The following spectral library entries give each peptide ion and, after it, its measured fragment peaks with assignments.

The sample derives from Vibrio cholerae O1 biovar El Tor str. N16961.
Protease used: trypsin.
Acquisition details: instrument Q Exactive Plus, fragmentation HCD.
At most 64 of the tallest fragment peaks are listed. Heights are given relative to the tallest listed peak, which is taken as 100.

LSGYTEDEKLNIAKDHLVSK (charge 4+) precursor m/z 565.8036
136.075  100 <immonium Y>;
129.102  90 <y1-H2O>;
159.112  77;
110.071  65 <immonium H>;
120.081  57;
173.128  44 <a2>;
147.112  42 <y1>;
239.113  39;
613.327  36;
217.081  35;
871.454  34;
728.865  31;
233.131  30;
920.490  29 <y16++>;
130.086  26 <y1-NH3>;
201.123  24 <b2>;
193.096  24;
189.086  23;
187.107  21;
234.144  21 <y2>;
183.148  21;
728.366  19;
195.087  18;
277.153  18;
169.133  18;
869.970  17 <y15++>;
872.424  17;
159.090  16;
221.127  16;
805.448  15 <y14++>;
249.159  15;
175.119  15;
102.055  14 <immonium E>;
994.497  14;
212.102  14;
294.180  13;
897.516  13 <y8>;
871.919  13;
685.353  13;
723.367  13;
171.076  12;
698.384  12 <y6>;
716.369  12 <y19+++>;
840.431  11;
583.360  11 <y5>;
211.142  11;
569.312  11;
826.485  11 <y7>;
101.071  11;
246.179  10;
333.211  10 <y3>;
854.518  10;
995.486  10;
741.426  10;
252.109  10;
222.086  10;
242.185  10;
143.081  10;
167.093  9;
608.337  9;
166.061  9;
866.434  9;
197.128  9;
832.470  8
Assignment confidence: confident

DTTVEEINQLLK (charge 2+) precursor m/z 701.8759
183.148  100;
1005.569  93;
986.548  63 <y8>;
120.080  47;
300.118  47 <b3-H2O>;
129.102  39 <y1-H2O>;
211.143  37;
147.112  34 <y1>;
771.470  33;
918.537  28;
136.075  26;
282.108  25;
857.511  25 <y7>;
201.123  20;
173.128  20;
175.118  20;
159.112  19;
130.086  19 <y1-NH3>;
298.175  19;
1085.618  19 <y9>;
110.071  18;
872.455  18;
159.091  17;
866.444  17;
284.123  17;
260.195  17 <y2>;
615.384  17 <y5>;
728.469  17 <y6>;
371.191  16;
217.081  15 <b2>;
399.186  15 <b4-H2O>;
189.086  14 <a2>;
608.355  14;
1118.654  14;
199.070  13 <b2-H2O>;
101.071  13 <immonium Q>;
1052.528  12;
760.434  12;
815.441  12;
159.076  11;
759.436  11;
353.180  11;
944.565  10;
187.071  10;
243.108  10;
187.107  10;
1215.704  9;
185.128  9;
228.133  9;
258.107  9;
230.076  9;
836.400  9;
714.387  8;
873.512  8;
601.366  8;
171.112  8;
968.540  8 <y8-H2O>;
102.055  8 <immonium E>;
356.190  8 <internal INQ>;
157.133  8;
215.138  8;
877.474  8;
187.143  7;
141.065  7
Assignment confidence: confident